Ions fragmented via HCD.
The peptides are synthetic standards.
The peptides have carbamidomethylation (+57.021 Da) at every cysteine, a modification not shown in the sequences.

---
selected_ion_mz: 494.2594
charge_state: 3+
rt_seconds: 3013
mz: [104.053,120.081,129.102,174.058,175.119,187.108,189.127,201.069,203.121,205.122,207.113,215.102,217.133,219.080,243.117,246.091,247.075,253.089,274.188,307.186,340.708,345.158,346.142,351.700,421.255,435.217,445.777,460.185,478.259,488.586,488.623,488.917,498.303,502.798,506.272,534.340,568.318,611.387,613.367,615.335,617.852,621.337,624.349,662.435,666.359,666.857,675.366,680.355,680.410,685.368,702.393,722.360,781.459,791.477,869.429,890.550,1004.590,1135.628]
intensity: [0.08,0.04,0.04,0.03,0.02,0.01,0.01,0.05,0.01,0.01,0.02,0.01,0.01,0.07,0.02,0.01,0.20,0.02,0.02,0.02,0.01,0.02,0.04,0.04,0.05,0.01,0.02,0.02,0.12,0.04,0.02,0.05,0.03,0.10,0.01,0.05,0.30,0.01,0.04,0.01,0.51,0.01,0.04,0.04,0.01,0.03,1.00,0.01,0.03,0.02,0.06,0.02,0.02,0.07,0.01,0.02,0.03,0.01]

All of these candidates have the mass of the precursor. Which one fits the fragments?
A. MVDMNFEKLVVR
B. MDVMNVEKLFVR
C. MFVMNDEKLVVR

Pick B, MDVMNVEKLFVR. A count of matched b and y ions gives 10 for A, 16 for B and 3 for C.

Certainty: 0.99
Annotated peaks: {"175.12": "y1 +R", "274.19": "y2 +V", "421.26": "y3 +F", "534.34": "y4 +L", "662.44": "y5 +K", "791.48": "y6 +E", "890.55": "y7 +V", "445.78": "y7 2+", "1004.59": "y8 +N", "502.80": "y8 2+", "1135.63": "y9 +M", "568.32": "y9 2+", "617.85": "y10 2+ +V", "675.37": "y11 2+ +D", "247.08": "b2 +MD", "346.14": "b3 +V", "666.36": "y11-H2O 2+", "666.86": "y11-NH3 2+", "219.08": "a2", "488.59": "precursor-NH3 3+", "187.11": "DV-CO internal", "215.10": "DV internal", "246.09": "MN internal", "345.16": "VMN internal", "460.19": "DVMN internal", "104.05": "immonium M", "120.08": "immonium F", "488.92": "precursor-NH3 3+ isotope"}